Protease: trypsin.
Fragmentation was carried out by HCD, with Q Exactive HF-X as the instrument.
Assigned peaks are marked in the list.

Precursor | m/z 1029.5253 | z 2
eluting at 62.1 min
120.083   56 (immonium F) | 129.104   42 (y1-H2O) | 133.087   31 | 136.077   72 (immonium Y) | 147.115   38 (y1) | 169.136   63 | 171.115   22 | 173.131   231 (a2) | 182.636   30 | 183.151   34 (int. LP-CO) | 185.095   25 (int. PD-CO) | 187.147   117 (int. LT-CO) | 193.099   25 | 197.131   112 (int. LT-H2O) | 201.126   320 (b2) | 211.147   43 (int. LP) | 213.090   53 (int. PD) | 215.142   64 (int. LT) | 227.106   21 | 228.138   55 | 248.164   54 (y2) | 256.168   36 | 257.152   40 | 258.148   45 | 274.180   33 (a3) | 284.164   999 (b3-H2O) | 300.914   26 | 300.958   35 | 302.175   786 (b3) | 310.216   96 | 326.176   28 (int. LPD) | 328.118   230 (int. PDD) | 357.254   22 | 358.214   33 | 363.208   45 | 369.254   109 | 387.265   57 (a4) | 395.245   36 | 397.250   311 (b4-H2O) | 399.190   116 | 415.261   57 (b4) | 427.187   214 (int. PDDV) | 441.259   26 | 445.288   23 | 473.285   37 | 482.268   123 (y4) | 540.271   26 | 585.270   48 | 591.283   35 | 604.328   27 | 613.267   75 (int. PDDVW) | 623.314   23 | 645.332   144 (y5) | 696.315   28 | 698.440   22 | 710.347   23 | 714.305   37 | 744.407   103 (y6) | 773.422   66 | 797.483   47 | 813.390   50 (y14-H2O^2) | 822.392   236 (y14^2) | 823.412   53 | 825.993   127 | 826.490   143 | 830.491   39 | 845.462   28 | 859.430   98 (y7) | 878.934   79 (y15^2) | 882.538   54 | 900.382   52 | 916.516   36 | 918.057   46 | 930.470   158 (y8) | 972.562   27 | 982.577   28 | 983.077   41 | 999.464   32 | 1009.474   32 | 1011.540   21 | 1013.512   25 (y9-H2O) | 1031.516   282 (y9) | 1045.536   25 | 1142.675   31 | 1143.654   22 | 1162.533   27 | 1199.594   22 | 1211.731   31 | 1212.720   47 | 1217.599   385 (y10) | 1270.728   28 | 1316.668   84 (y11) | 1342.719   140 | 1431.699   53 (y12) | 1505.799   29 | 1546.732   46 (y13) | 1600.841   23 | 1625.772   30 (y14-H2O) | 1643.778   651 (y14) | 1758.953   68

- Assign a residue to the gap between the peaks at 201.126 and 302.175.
  A difference of 101.049 is observed; it matches threonine (T), residue mass 101.048.

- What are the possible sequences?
  * SLTLPDDVWTADVYSFTK, confident, 99%

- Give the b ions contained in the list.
  b2, b3 and b4.